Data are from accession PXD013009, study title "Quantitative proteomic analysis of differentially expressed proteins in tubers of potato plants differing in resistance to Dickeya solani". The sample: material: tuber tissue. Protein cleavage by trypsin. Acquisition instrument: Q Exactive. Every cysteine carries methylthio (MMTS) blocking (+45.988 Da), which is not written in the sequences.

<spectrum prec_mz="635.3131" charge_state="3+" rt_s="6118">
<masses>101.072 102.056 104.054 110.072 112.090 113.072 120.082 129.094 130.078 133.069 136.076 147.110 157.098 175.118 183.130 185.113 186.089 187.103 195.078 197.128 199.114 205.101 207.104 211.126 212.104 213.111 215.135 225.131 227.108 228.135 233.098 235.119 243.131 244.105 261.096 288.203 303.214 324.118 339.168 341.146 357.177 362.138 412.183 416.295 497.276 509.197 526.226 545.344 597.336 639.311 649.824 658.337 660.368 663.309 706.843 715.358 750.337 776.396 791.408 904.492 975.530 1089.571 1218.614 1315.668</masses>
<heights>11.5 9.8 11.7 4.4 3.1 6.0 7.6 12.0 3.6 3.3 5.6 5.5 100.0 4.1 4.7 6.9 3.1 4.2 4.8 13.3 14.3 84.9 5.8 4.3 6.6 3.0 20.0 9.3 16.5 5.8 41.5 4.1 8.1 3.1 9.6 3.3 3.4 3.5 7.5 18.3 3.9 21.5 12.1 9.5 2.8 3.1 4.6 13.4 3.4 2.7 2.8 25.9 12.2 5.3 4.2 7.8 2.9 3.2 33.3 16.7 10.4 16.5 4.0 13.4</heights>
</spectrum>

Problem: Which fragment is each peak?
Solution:
* 147.110 = y1 +K
* 303.214 = y2 +R
* 416.295 = y3 +L
* 545.344 = y4 +E
* 660.368 = y5 +D
* 791.408 = y6 +M
* 904.492 = y7 +I
* 975.530 = y8 +A
* 1089.571 = y9 +N
* 1218.614 = y10 +E
* 1315.668 = y11 +P
* 658.337 = y11^2
* 715.358 = y12^2 +N
* 233.098 = b2 +TM
* 362.138 = b3 +E
* 649.824 = y11-NH3^2
* 706.843 = y12-NH3^2
* 205.101 = a2
* 186.089 = int(NA)
* 212.104 = int(NP)
* 228.135 = int(IN)
* 339.168 = int(EIN-H2O)
* 341.146 = int(NPE)
* 357.177 = int(EIN)
* 412.183 = int(PENA)
* 102.056 = immonium E
* 104.054 = immonium M

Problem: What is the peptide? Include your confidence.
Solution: TMEINPENAIMDELRK
Estimated confidence: very strong

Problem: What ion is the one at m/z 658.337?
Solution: The peak at m/z 658.337 is the ion y11^2, which here means the last 11 residues (PENAIMDELRK), charge 2+.